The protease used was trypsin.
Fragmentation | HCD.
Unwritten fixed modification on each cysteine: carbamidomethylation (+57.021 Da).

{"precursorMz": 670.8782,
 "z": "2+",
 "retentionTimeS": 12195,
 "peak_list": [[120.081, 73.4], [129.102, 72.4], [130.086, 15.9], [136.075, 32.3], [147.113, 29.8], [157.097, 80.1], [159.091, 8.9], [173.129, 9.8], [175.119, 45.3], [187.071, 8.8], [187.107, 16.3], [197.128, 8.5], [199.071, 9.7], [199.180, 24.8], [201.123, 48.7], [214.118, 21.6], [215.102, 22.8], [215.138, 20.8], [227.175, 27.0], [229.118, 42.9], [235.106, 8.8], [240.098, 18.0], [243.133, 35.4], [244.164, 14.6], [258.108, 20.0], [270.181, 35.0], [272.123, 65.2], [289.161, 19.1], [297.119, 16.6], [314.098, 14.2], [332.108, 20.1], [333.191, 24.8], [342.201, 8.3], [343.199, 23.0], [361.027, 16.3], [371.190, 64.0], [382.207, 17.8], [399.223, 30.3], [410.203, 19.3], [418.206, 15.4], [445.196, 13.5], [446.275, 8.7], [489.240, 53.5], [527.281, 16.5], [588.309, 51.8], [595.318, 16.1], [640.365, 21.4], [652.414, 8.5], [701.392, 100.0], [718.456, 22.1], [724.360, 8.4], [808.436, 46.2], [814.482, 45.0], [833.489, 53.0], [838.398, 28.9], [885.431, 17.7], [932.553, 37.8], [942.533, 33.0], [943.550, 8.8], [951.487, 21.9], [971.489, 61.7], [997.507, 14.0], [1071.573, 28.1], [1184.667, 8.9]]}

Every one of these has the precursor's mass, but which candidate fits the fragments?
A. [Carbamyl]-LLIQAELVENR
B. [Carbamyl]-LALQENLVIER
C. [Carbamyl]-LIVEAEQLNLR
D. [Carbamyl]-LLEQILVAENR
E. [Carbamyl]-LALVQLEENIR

The answer is [Carbamyl]-LLEQILVAENR, option D. The b and y ion matches total 7 for A, 3 for B, 5 for C, 15 for D and 3 for E.

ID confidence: firm
Assignments:
ion	m/z
y1	175.119
y2	289.161
y3	418.206
y4	489.240
y5	588.309
y6	701.392
y7	814.482
y8	942.533
y9	1071.573
y10	1184.667
b1	157.097
b2	270.181
b3	399.223
b4	527.281
b5	640.365
a1	129.102
internal LEQ	371.190